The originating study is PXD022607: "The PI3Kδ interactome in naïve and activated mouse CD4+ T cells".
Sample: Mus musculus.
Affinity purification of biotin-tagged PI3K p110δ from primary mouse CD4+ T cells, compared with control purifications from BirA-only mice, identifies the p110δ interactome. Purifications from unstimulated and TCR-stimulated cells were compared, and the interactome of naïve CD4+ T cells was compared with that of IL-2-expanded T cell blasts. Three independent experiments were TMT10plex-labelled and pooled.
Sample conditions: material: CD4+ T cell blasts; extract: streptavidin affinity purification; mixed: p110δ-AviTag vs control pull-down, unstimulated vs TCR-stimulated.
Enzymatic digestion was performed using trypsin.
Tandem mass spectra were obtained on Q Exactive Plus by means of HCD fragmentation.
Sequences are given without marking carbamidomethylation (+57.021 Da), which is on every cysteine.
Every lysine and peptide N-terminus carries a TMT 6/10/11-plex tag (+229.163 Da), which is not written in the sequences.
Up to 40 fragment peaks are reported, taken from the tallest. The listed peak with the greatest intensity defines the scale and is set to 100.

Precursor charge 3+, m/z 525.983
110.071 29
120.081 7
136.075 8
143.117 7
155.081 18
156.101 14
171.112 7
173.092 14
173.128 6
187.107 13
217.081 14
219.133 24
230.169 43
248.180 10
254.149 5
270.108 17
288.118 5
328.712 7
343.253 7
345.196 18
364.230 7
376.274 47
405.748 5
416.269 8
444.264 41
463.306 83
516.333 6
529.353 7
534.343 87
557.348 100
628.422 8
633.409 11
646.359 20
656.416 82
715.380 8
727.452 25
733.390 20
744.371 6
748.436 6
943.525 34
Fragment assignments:
y1	376.274
y2	463.306
y3	534.343
y4	633.409
y5	748.436
b1	345.196
b2	444.264
b3	557.348
b4	656.416
b5	727.452
b7	943.525
y3-H2O	516.333
a2	416.269
a3	529.353
a4	628.422
internal VA-CO	143.117
internal AT-H2O	155.081
internal VA	171.112
internal AT	173.092
internal TD	217.081
internal ATD-H2O	270.108
internal ATD	288.118
whole tag	230.169
What it could be:
1. DVLVATDVASK - firm
Chemical formula: C64[13C]8H124N14[15N]2O22
Theoretical neutral mass: 1574.9285 Da
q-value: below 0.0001
Protein match: Probable ATP-dependent RNA helicase DDX41 (Ddx41, Q91VN6)
Location: 484-494
Protein's organism: Mus musculus
Observed mass: 1574.927 Da
Order not shown by the fragments: none